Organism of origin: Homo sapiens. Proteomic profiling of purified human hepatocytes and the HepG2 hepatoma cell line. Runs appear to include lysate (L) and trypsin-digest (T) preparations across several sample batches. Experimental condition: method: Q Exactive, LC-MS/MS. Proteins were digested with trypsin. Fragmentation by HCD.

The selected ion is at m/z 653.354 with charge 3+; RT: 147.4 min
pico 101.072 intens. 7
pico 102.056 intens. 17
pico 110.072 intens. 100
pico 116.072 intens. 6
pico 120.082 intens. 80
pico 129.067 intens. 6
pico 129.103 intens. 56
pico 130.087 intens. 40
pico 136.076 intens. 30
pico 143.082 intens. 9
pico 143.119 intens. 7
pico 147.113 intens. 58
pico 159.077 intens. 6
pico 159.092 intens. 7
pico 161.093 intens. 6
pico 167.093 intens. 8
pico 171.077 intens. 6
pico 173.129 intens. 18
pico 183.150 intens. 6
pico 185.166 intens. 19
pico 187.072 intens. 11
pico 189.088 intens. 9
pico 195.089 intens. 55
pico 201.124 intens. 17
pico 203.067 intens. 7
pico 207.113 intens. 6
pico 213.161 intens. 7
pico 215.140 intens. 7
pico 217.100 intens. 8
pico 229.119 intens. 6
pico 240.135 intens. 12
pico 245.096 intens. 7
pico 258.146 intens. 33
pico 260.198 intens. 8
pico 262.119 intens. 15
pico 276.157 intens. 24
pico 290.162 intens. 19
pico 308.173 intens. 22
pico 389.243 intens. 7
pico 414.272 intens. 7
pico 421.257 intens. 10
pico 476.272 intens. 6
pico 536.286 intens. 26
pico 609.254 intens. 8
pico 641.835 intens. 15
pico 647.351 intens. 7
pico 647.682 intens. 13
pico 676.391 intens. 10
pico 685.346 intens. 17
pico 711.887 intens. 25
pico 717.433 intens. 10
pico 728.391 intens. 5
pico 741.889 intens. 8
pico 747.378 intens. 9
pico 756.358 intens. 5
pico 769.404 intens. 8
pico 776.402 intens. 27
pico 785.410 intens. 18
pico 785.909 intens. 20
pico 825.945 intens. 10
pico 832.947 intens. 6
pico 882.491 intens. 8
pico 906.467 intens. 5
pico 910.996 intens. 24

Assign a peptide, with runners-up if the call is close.
* HGLIN[Deamidated]AGYRAIDSLSIEK [confident]

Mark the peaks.
  101.072 int(AG-28)
  102.056 imm(E)
  110.072 imm(H)
  129.067 int(AG)
  129.103 y1-18
  130.087 y1-17
  136.076 imm(Y)
  147.113 y1
  159.077 int(N[Deamidated]A-28)
  167.093 a2
  173.129 int(SL-28)
  187.072 int(N[Deamidated]A)
  195.089 b2
  201.124 int(SL)
  203.067 int(DS)
  229.119 int(IN[Deamidated])
  258.146 y2-18
  276.157 y2
  290.162 b3-18
  308.173 b3
  389.243 y3
  421.257 b4
  476.272 y4
  536.286 b5
  641.835 b12(2+)
  647.351 p-18(3+)
  647.682 p-17(3+)
  676.391 y6
  685.346 b13(2+)
  711.887 y13(2+)
  741.889 b14(2+)
  769.404 y14(2+)
  776.402 b15-18(2+)
  785.410 b15(2+)
  785.909 b15(2+) 13C
  825.945 y15(2+)
  832.947 b16-18(2+)
  882.491 y16(2+)
  906.467 b17(2+)
  910.996 y17(2+)

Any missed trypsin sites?
After R9; 1 in total.

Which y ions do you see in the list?
y1, y2, y3, y4, y6, y13, y14, y15, y16 and y17.

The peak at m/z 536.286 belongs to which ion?
The ion b5 gives the peak at m/z 536.286; it corresponds to the first 5 residues (HGLIN), charge 1+.

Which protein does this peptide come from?
Sarcosine dehydrogenase, mitochondrial (SARDH, Q9UL12), residues 758 to 775.